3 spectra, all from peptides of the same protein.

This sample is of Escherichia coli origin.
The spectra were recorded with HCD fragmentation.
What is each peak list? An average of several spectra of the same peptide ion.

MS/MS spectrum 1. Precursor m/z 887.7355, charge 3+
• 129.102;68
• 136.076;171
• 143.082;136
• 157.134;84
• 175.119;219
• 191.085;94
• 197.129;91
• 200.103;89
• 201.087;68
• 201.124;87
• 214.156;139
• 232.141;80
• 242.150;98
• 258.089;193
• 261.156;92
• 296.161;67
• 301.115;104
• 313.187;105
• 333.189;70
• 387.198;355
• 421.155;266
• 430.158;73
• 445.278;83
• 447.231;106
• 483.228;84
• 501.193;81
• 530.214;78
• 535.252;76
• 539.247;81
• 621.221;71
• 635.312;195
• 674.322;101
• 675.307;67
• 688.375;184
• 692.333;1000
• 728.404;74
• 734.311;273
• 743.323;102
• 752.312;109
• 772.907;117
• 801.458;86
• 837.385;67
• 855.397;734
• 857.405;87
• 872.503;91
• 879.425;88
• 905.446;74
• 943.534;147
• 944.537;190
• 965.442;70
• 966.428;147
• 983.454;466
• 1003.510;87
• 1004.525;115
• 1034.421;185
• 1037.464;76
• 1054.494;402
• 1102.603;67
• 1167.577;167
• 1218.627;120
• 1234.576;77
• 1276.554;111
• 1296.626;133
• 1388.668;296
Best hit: SMPC(cam)YIAEGQDIELAQYGTSNTGR (99%)
Identified fragments: 136.076 immonium Y; 175.119 y1; 191.085 a2; 200.103 int AQ; 201.087 int AE; 232.141 y2; 258.089 int PC(cam); 301.115 int GQD; 313.187 int LAQ; 333.189 y3; 421.155 int PC(cam)Y; 430.158 int EGQD; 447.231 y4; 483.228 y9-H2O^2; 621.221 b5-H2O; 635.312 y6; 674.322 y7-H2O; 675.307 y7-NH3; 692.333 y7; 734.311 int PC(cam)YIAE; 752.312 b6; 837.385 y8-H2O; 855.397 y8; 965.442 y9-H2O; 966.428 y9-NH3; 983.454 y9; 1037.464 y10-NH3; 1054.494 y10; 1167.577 y11; 1296.626 y12

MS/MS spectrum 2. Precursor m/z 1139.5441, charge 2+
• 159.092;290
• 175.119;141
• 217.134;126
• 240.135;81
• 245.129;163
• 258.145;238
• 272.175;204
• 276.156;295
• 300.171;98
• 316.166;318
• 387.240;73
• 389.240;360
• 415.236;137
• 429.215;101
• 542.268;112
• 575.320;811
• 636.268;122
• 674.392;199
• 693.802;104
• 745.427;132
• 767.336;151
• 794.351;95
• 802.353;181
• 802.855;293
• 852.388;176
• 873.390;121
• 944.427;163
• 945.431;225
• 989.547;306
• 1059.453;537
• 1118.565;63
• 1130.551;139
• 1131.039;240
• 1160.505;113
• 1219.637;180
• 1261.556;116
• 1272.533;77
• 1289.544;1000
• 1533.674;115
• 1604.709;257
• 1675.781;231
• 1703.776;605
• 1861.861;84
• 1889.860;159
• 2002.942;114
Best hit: RQQEMEAADTEPFAVWLEK (99%)
Identified fragments: 159.092 immonium W; 217.134 int PF-CO; 245.129 int PF; 258.145 y2-H2O; 272.175 int WL-CO; 276.156 y2; 300.171 int WL; 316.166 int PFA; 389.240 y3; 415.236 int PFAV; 429.215 int WLE; 542.268 b4; 575.320 y4; 636.268 b11-H2O^2; 674.392 y5; 693.802 b12^2; 745.427 y6; 767.336 b13^2; 802.353 b6; 802.855 b14^2; 852.388 b15^2; 873.390 b7; 944.427 b8; 945.431 b16^2; 989.547 y8; 1059.453 b9; 1130.551 precursor-H2O^2; 1131.039 precursor-NH3^2; 1160.505 b10; 1219.637 y10; 1261.556 a11; 1289.544 b11; 1533.674 b13; 1604.709 b14; 1675.781 a15; 1703.776 b15; 1861.861 a16; 1889.860 b16; 2002.942 b17

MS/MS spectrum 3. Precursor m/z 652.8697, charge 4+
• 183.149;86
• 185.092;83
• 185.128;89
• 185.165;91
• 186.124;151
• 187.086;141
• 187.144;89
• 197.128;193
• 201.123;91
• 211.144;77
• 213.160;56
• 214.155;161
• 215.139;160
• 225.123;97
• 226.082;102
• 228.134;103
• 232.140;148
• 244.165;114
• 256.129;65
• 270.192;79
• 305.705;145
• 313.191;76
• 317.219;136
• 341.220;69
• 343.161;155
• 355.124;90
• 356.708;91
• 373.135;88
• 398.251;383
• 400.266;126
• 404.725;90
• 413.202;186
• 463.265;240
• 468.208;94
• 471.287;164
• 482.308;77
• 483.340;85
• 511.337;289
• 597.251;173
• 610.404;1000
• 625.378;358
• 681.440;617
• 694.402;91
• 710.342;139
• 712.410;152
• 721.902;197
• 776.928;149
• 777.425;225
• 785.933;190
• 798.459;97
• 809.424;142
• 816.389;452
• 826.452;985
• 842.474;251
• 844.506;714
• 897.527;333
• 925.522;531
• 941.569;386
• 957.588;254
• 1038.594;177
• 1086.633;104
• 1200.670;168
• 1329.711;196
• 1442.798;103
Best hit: RLQINSNVLQIENELYAPIRPK (99%)
Identified fragments: 183.149 int PI-CO; 185.165 int VL-CO; 211.144 int PI; 213.160 int VL; 228.134 int IN; 244.165 y2; 270.192 b2; 305.705 y5^2; 313.191 b5^2; 341.220 y6^2; 355.124 int ENE-H2O; 356.708 b6^2; 373.135 int ENE; 398.251 b3; 400.266 y3; 404.725 b7-H2O^2; 463.265 b8^2; 483.340 a4; 511.337 b4; 610.404 y5; 625.378 b5; 681.440 y6; 694.402 b6-H2O; 712.410 b6; 721.902 y12^2; 776.928 y13-H2O^2; 777.425 y13-NH3^2; 785.933 y13^2; 798.459 a7; 809.424 b7-NH3; 826.452 b7; 842.474 y14^2; 844.506 y7; 897.527 a8; 925.522 b8; 957.588 y8; 1086.633 y9; 1200.670 y10; 1329.711 y11; 1442.798 y12

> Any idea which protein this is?
Glutamate--cysteine ligase (gshA, P0A6W9).

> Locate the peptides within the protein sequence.
SMPCYIAEGQDIELAQYGTSNTGR (103-126), RLQINSNVLQIENELYAPIRPK (285-306), RQQEMEAADTEPFAVWLEK (498-516).

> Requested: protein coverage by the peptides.
Sequence coverage is 13% (65 of 518 residues).